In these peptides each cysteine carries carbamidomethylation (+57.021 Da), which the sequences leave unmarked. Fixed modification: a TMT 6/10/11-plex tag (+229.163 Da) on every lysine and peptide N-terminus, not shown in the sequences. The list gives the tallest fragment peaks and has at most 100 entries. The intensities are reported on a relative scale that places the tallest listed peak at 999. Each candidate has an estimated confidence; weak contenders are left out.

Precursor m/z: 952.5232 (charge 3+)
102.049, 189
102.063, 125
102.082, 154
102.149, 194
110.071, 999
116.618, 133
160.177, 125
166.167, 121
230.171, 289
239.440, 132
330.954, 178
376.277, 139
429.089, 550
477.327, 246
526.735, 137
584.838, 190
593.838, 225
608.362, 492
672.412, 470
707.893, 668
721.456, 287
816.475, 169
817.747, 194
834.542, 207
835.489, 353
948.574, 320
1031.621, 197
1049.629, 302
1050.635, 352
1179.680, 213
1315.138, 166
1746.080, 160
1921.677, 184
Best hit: ETLVYLTHLDYVDTEIIMTK 99%
Mods: only the fixed ones
Elemental formula: C125[13C]8H213N25[15N]2O39S
Calculated monoisotopic mass: 2854.5444 Da
Mass error: +1.2 ppm
Matched intensity: 67%
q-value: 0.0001
Stretches of unproven order: E1-V4, L9-D10, Y11-V12, D13-E15
Peak annotations:
y(1)	376.277
y(2)	477.327
y(3)	608.362
y(4)	721.456
y(5)	834.542
y(8)	1179.680
b(4)	672.412
b(5)	835.489
b(6)	948.574
b(7)	1049.629
b(8)++	593.838
b(10)++	707.893
b(7)-H2O	1031.621
b(8)-H2O++	584.838
H immonium	110.071
tag ion	230.171
b(7) iso1	1050.635

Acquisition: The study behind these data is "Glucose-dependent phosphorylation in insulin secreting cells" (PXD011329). The sample analysed here came from Rattus norvegicus. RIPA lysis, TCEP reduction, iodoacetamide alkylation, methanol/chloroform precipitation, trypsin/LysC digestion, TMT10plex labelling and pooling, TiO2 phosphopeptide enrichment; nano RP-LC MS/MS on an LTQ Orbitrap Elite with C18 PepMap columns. Recorded for this sample: strain: INS-1E; material: cell lysate; medium: Krebs-Ringer bicarbonate HEPES buffer; multiplexed conditions: high glucose 16.7 mM and low glucose 2.5 mM at 5, 30 and 60 min. The digestion used trypsin. The instrument in this experiment was LTQ Orbitrap Elite.